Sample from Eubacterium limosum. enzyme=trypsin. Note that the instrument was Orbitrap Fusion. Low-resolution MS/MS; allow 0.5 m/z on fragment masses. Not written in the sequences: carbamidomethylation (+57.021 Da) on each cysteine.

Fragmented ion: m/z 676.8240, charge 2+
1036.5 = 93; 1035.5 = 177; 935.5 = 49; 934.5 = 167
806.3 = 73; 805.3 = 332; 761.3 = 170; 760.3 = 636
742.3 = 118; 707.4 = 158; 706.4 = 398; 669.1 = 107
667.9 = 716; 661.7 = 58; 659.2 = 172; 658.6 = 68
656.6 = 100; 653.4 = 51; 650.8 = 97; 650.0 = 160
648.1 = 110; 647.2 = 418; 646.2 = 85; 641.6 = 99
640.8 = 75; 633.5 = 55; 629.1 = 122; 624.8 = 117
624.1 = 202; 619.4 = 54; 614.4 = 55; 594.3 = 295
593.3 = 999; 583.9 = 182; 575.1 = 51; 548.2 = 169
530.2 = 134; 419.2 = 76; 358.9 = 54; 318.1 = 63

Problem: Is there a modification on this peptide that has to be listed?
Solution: No modification to report.

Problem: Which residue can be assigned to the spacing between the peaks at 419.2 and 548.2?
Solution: Difference 129.0, in line with glutamate (E) (residue mass 129.0).

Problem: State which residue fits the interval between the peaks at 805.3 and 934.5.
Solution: Observed 129.2, residue mass 129.0, matched to glutamate (E).

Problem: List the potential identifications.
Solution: {"DAMTEVIPYADK": 0.99}

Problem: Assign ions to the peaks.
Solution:
593.3  y_5
706.4  y_6
805.3  y_7
934.5  y_8
1035.5  y_9
583.9  y_10²⁺
619.4  y_11²⁺
318.1  b_3
419.2  b_4
548.2  b_5
647.2  b_6
760.3  b_7
530.2  b_5-H2O
742.3  b_7-H2O
667.9  precursor-H2O²⁺
594.3  y_5 isotope
648.1  b_6 isotope
707.4  y_6 isotope
761.3  b_7 isotope
806.3  y_7 isotope
935.5  y_8 isotope
1036.5  y_9 isotope

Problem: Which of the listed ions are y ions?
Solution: y5, y6, y7, y8, y9, y10 and y11.

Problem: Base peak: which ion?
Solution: Peak m/z 593.3 -> y_5: the last 5 residues (PYADK), charge 1+.